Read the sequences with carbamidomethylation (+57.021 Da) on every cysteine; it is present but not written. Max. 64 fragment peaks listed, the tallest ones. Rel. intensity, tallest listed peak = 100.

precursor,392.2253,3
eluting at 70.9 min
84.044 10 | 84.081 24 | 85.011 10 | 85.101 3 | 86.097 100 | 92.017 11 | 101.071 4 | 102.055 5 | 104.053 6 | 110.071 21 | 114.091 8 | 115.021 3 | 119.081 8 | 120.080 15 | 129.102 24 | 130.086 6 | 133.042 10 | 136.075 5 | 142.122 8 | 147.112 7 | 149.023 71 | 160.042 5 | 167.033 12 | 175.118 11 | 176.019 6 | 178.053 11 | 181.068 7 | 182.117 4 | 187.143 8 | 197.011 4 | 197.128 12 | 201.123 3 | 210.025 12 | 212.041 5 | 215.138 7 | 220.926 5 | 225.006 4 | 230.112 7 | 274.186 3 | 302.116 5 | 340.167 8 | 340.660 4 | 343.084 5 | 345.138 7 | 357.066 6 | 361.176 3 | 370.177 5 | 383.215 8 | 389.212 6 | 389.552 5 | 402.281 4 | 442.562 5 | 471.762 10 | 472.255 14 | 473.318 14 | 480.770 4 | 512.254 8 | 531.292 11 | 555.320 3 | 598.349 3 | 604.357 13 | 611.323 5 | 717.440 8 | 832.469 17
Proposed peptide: ITQDLMAKVR, probability 0.99
Modified residues: none
Molecular formula: C50H91N15O15S
Theoretical neutral mass: 1173.6540 Da
Precursor error: +0.1 ppm
Matched intensity: 43%
Peak labels: 86.097 is imm L/I, 84.081 is imm K-17, 832.469 is y7, 472.255 is y8-17^2, 473.318 is y4, 604.357 is y5, 197.128 is b2-18, 531.292 is y9^2, 175.118 is y1, 84.044 is imm Q-17, 471.762 is y8-18^2, 717.440 is y6, 187.143 is a2, 215.138 is b2, 345.138 is TQD internal, 104.053 is imm M, 402.281 is y3, 101.071 is imm Q, 480.770 is y8^2, 274.186 is y2

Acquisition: The study covers Homo sapiens and Mus musculus. Digestion enzyme: trypsin. The instrument used was Q Exactive.